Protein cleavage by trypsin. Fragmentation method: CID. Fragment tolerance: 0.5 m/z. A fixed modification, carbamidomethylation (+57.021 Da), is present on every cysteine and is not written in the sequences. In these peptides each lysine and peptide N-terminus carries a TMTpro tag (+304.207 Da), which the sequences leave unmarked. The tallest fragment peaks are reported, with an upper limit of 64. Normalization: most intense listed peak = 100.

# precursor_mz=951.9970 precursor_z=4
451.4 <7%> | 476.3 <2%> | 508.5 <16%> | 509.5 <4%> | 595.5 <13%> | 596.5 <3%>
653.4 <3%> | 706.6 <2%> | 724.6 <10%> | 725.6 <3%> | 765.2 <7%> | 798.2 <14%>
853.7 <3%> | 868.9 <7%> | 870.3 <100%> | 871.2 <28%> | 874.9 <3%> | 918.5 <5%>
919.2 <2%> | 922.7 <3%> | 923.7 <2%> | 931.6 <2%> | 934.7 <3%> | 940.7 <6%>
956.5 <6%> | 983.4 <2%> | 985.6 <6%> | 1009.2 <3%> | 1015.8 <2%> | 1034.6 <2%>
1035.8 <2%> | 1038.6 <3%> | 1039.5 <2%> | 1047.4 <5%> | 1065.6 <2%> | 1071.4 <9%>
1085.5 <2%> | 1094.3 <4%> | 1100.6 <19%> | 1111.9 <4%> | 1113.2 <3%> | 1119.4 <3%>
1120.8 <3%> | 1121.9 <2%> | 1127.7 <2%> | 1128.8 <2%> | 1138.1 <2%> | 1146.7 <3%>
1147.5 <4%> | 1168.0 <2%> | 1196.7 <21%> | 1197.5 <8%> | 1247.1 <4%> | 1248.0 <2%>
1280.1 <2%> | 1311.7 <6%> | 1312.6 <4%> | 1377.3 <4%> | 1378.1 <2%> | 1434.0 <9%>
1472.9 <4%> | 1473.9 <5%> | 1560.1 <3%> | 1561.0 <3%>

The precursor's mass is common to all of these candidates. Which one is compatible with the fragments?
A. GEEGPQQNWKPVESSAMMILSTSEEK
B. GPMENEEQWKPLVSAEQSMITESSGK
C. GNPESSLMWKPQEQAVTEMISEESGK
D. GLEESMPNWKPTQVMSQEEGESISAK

Candidate C, GNPESSLMWKPQEQAVTEMISEESGK.

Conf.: very high
What each peak is: 451.4 [y1]; 476.3 [b2]; 508.5 [y2]; 509.5 [y2 iso1]; 595.5 [y3]; 596.5 [y3 iso1]; 706.6 [y4-H2O]; 724.6 [y4]; 725.6 [y4 iso1]; 853.7 [y5]; 870.3 [b10 2+]; 940.7 [y6]; 985.6 [y15 2+]; 1047.4 [b13 2+]; 1120.8 [b8]; 1121.9 [b8 iso1]; 1146.7 [b15 2+]